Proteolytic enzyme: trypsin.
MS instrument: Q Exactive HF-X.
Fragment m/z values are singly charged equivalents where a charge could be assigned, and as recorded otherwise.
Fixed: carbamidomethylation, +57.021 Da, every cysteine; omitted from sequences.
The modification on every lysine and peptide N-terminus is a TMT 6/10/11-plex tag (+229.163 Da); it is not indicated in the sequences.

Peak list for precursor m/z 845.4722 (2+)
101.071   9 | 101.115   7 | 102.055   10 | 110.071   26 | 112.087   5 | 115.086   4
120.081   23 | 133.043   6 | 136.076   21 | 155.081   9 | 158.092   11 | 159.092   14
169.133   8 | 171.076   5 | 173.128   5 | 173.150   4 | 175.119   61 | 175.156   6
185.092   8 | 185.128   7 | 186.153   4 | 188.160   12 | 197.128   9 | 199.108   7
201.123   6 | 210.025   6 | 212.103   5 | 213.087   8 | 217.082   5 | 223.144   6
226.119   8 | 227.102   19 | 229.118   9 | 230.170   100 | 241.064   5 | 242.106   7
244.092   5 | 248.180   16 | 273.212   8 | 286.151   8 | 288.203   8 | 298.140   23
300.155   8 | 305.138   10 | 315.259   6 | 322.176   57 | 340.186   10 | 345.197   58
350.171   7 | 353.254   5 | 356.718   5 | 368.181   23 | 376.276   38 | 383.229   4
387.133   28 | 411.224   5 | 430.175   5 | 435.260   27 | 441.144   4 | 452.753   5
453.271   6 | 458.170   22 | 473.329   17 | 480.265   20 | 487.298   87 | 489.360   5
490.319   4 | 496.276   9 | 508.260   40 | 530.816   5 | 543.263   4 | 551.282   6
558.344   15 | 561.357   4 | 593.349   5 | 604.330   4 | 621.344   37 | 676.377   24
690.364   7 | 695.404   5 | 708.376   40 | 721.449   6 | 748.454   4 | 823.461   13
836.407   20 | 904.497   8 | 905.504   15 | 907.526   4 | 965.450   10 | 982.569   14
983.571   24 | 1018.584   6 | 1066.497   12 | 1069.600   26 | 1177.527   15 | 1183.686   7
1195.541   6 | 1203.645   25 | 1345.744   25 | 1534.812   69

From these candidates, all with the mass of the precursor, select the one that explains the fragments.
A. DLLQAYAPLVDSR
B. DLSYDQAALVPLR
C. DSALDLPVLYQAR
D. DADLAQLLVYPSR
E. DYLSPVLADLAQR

Option E: DYLSPVLADLAQR. Series b and y, matched ions: 3 for A, 6 for B, 3 for C, 5 for D and 11 for E.

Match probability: 99%
Marked peaks:
y1 175.119
y4 487.298
y9 982.569
y10 1069.600
y12 1345.744
b1 345.197
b2 508.260
b3 621.344
b4 708.376
b6 904.497
b9 1203.645
y1-NH3 158.092
y2-NH3 286.151
b4-H2O 690.364
a2 480.265
a3 593.349
internal-LAD 300.155
internal-PVLAD 496.276
Imm-Q 101.071
Imm-R-NH3 112.087
Imm-Y 136.076
cleaved tag 230.170